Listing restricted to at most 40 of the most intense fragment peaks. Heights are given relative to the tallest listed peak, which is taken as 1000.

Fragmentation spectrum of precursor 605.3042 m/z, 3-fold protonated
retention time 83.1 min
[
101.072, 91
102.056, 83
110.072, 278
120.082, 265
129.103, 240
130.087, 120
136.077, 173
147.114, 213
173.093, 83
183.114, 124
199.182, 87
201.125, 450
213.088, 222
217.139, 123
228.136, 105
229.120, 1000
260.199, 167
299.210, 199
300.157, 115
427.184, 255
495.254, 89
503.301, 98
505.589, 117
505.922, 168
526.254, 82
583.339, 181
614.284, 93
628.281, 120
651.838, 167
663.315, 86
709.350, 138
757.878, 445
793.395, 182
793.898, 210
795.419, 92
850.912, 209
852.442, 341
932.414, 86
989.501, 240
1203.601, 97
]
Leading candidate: IN[+0.9840]APDVDVHGPDWHLK
P(correct): 99%
Modifications: deamidation on N2; Elemental formula: C82H120N22O25; Intensity explained: 77%; Protein's organism: Homo sapiens
Fragment assignments: 229.120 b2; 201.125 a2; 757.878 y13^2; 852.442 y7; 110.072 imm(H); 427.184 internal-PDVD; 129.103 y1-H2O; 989.501 y8; 213.088 internal-PD; 147.114 y1; 793.898 y14^2 isotope; 850.912 y15^2; 793.395 y14^2; 583.339 y4; 505.922 y13^3 isotope; 651.838 y11^2; 260.199 y2; 709.350 y12^2; 130.087 y1-NH3; 505.589 y13^3; 300.157 b3; 1203.601 y10; 795.419 y6; 495.254 y8^2; 663.315 internal-PDVDVH; 526.254 internal-PDVDV

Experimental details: This sample is of Homo sapiens origin. Frag. method: HCD.